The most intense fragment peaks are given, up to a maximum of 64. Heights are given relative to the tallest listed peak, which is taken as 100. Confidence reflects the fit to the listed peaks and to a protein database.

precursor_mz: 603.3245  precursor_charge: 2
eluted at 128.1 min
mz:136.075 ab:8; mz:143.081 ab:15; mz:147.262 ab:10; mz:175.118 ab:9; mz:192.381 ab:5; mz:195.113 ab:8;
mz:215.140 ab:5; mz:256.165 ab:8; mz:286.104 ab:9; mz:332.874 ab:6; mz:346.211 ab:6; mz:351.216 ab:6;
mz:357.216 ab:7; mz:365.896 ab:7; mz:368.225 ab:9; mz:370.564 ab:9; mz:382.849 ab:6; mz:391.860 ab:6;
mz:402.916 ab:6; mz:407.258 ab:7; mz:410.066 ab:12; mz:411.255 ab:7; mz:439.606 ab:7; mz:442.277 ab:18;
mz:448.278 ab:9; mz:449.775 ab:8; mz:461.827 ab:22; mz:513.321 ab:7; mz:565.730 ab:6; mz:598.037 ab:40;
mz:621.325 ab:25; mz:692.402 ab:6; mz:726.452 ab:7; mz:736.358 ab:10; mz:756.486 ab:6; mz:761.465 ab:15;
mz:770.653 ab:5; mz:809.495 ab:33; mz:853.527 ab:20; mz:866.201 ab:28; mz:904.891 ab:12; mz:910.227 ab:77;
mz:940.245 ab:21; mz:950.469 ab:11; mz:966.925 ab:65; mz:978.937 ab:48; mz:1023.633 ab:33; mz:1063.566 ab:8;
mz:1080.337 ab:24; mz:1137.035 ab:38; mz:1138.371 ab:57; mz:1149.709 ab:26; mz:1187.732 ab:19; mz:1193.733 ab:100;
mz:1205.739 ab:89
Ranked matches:
1. [+43.0058]-VLTIDPTEFK (prob. 0.40)
Neutral mass: 1204.634 Da
Peak labels: {"621.325": "y5", "736.358": "y6", "950.469": "y8", "1063.566": "y9", "143.081": "b1", "256.165": "b2", "357.216": "b3"}

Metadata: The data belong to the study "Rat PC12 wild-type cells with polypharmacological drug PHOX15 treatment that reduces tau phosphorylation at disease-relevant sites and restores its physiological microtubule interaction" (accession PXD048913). Sample species: Rattus norvegicus. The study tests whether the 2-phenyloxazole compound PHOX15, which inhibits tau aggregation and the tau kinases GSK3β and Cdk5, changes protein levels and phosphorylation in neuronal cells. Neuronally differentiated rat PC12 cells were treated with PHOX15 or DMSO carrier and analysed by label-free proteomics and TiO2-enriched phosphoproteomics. Digestion enzyme: trypsin. Instrument | Q Exactive.